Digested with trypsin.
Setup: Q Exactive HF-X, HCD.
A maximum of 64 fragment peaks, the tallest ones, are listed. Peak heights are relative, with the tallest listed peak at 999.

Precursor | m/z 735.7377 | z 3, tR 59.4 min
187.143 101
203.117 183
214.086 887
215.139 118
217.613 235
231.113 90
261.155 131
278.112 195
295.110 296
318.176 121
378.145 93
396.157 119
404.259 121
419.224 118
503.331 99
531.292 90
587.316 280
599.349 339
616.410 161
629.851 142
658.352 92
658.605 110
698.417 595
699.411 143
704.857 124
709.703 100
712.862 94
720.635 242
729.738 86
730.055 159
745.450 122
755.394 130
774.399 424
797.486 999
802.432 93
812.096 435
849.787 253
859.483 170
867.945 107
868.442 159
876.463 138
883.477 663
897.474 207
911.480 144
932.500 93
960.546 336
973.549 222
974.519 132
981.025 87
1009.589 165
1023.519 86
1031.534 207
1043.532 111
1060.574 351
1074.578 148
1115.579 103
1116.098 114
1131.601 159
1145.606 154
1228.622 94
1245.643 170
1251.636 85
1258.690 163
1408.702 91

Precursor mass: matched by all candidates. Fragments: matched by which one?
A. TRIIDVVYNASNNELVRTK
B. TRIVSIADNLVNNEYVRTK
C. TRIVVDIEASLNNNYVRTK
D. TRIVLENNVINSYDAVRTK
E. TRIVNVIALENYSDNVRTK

TRIIDVVYNASNNELVRTK, choice A.

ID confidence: 99%
Annotation:
y3 404.259
y4 503.331
b5 599.349
y5 616.410
b6 698.417
y12²⁺ 704.857
precursor-H2O³⁺ 729.738
precursor-NH3³⁺ 730.055
y6 745.450
b7 797.486
y7 859.483
b8 960.546
y8 973.549
y17²⁺ 974.519
y9-NH3 1043.532
y9 1060.574
b9 1074.578
y10 1131.601
b10 1145.606
y11-NH3 1228.622
y11 1245.643
y12 1408.702
Looks chimeric with: FM(+15.99)TLLGHSRPIWYVGRDPAAAPATGNK, 4+, precursor 736.38. Ions: y2 261.155, b2 295.110, y3 318.176, b3 396.157, y4 419.224, y10 897.474